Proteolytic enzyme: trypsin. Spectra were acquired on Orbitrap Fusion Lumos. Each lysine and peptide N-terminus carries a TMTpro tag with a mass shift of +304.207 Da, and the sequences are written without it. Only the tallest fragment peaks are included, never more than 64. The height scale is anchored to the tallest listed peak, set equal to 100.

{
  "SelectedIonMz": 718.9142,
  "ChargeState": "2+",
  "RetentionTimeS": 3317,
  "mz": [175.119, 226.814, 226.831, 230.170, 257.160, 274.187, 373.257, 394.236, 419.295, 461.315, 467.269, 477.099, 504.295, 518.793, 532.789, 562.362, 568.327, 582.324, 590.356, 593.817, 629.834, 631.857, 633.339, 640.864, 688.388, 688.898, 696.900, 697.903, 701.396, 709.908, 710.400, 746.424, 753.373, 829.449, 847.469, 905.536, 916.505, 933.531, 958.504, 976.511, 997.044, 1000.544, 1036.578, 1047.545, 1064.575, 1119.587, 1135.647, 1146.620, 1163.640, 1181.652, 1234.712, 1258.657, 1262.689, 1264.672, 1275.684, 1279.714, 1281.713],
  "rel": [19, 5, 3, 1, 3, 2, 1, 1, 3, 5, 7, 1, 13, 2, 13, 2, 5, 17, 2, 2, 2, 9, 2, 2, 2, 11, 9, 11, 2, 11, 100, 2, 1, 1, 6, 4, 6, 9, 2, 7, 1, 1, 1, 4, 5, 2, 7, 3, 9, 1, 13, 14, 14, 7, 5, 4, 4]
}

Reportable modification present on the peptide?
Modifications to report: none.

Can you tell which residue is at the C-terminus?
Arginine (R)

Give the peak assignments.
175.12,y1
257.16,y2-NH3
274.19,y2
373.26,y3
394.24,b4-NH3^2
461.32,b1
467.27,b5^2
504.30,y4
532.79,b6^2
562.36,a2
582.32,b7^2
590.36,b2
631.86,b8^2
633.34,y5
709.91,precursor-H2O^2
710.40,precursor-NH3^2
746.42,y6
847.47,y7
905.54,a5
916.51,b5-NH3
933.53,b5
958.50,y8-H2O
976.51,y8
1036.58,a6
1047.55,b6-NH3
1064.58,b6
1135.65,a7
1146.62,b7-NH3
1163.64,b7

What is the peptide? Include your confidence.
RETLEMVVR
Reliability: confident, 99%

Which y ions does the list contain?
y1, y2, y3, y4, y5, y6, y7 and y8.

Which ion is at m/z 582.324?
m/z 582.324, ion b7^2, the first 7 residues (RETLEMV), charge 2+.

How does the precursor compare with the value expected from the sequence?
The calculated m/z is 718.9144, so the error is -0.2 ppm.

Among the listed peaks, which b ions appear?
b1, b2, b5, b6, b7 and b8.